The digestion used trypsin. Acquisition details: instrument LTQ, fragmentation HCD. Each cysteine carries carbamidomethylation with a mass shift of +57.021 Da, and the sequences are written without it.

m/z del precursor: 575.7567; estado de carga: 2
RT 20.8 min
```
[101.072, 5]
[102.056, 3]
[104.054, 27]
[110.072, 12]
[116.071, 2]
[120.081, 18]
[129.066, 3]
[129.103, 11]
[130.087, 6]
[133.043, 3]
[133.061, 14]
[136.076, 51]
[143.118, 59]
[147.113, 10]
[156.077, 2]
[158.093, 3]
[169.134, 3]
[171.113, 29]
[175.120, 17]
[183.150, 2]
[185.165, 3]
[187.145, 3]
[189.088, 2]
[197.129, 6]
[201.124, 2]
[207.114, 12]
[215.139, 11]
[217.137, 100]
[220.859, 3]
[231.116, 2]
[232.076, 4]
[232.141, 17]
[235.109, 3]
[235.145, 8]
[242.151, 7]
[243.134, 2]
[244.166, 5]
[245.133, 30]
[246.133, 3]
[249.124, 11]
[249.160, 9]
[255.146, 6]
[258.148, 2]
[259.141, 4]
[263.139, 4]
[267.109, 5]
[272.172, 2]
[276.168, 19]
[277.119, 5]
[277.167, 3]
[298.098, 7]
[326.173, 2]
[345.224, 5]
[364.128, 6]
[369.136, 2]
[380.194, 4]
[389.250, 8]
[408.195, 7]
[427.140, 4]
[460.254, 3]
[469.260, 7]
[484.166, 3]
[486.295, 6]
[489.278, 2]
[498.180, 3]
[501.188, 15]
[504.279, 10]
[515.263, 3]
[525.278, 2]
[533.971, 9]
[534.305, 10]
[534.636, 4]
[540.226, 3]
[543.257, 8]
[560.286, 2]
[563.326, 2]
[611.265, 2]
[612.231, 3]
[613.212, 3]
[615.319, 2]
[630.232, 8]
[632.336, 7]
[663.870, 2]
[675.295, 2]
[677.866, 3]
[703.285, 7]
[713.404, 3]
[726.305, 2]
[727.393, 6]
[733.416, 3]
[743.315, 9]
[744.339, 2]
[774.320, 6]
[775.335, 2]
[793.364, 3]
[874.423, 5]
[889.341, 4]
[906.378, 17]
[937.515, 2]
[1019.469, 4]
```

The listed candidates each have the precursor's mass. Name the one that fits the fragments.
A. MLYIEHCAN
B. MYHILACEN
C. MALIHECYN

A
In terms of matched b and y ions, the counts are 9 for A, 2 for B and 2 for C.

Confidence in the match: 0.99
Assignments:
m/z 133.061: y1
m/z 364.128: y3
m/z 501.188: y4
m/z 630.232: y5
m/z 743.315: y6
m/z 906.378: y7
m/z 1019.469: y8
m/z 245.133: b2
m/z 408.195: b3
m/z 484.166: y4-NH3
m/z 217.137: a2
m/z 369.136: int(HCA)
m/z 380.194: int(IEH)
m/z 427.140: int(EHC)
m/z 498.180: int(EHCA)
m/z 540.226: int(IEHC)
m/z 543.257: int(YIEH)
m/z 102.056: imm. E
m/z 104.054: imm. M
m/z 110.072: imm. H
m/z 133.043: imm. C(cam)
m/z 136.076: imm. Y